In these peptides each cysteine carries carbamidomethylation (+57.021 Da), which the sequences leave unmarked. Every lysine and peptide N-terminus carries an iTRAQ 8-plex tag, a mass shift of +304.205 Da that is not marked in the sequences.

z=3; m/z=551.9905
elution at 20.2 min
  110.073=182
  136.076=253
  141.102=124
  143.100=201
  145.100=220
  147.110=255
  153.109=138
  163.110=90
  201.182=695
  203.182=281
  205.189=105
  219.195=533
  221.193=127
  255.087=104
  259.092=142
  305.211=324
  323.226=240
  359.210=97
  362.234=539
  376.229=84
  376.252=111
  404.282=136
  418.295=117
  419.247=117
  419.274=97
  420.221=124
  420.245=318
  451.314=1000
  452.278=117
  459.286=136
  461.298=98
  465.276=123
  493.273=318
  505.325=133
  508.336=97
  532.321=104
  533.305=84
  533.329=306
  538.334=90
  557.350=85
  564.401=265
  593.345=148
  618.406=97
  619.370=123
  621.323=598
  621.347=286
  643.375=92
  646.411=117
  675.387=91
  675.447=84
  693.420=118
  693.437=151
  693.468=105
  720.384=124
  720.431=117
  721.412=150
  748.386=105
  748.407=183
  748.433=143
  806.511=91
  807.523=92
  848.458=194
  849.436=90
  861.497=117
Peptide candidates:
  GMQVQLELK, probability 99%
Modified residues: only the fixed ones
Precursor mass error: -15.0 ppm
Bonds covered: 7 of 8
Precursor neutral mass: 1652.950 Da
Residues whose order the peaks leave open: V4-Q5
Identified fragments:
m/z 305.211: cleaved tag
m/z 362.234: b1
m/z 451.314: y1
m/z 459.286: y5-NH3^2
m/z 465.276: a2
m/z 493.273: b2
m/z 508.336: y6-H2O^2
m/z 564.401: y2
m/z 593.345: a3
m/z 621.323: b3
m/z 675.447: y3-H2O
m/z 693.437: y3
m/z 848.458: b5

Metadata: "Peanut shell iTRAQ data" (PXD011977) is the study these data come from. The sample originates from Arachis hypogaea. Proteomic identification and quantitation of peanut shells under different treatment conditions. Samples were iTRAQ-labelled, pooled into two multiplexed sets, and each set was separated into high-pH reversed-phase fractions analysed by LC-MS/MS. Conditions of this sample: run type: fraction series; material: shell; extract: high-pH reversed-phase peptide fraction; itraq channels: mixed treatment conditions. The proteins underwent trypsin digestion. Measured on TripleTOF 5600.